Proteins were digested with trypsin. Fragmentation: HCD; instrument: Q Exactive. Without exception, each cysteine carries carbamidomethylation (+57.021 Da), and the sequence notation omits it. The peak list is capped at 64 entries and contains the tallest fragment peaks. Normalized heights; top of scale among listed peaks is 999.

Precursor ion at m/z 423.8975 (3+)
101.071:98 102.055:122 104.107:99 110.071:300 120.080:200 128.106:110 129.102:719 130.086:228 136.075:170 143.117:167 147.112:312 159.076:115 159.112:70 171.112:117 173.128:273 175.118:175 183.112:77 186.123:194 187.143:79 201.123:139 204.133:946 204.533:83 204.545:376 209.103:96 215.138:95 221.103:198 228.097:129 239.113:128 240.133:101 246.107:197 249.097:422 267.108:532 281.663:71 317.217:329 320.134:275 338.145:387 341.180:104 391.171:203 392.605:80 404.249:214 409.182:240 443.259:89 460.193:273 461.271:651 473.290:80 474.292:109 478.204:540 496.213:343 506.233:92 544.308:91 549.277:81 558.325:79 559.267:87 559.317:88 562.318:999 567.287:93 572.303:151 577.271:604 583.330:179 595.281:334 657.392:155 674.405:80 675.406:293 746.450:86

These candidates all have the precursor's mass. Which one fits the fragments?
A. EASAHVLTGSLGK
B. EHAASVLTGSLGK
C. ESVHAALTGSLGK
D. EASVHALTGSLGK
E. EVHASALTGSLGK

EHAASVLTGSLGK, choice B. Tally of matched b and y ions: 11 for A, 14 for B, 11 for C, 11 for D and 11 for E.

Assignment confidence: near certain, 99%
Ion assignments:
147.11  y1 +K
204.13  y2 +G
317.22  y3 +L
159.11  y3++
404.25  y4 +S
461.27  y5 +G
562.32  y6 +T
281.66  y6++
675.41  y7 +L
267.11  b2 +EH
338.15  b3 +A
409.18  b4 +A
496.21  b5 +S
595.28  b6 +V
129.10  y1-H2O
130.09  y1-NH3
186.12  y2-H2O
443.26  y5-H2O
544.31  y6-H2O
657.39  y7-H2O
249.10  b2-H2O
320.13  b3-H2O
391.17  b4-H2O
478.20  b5-H2O
577.27  b6-H2O
102.06  a1
239.11  a2
567.29  a6
143.12  internal LG-CO
159.08  internal AS
171.11  internal LG
173.13  internal SL-CO
183.11  internal SL-H2O
187.14  internal LT-CO
201.12  internal SL
209.10  internal HA
215.14  internal LT
228.10  internal TGS-H2O
246.11  internal TGS
110.07  immonium H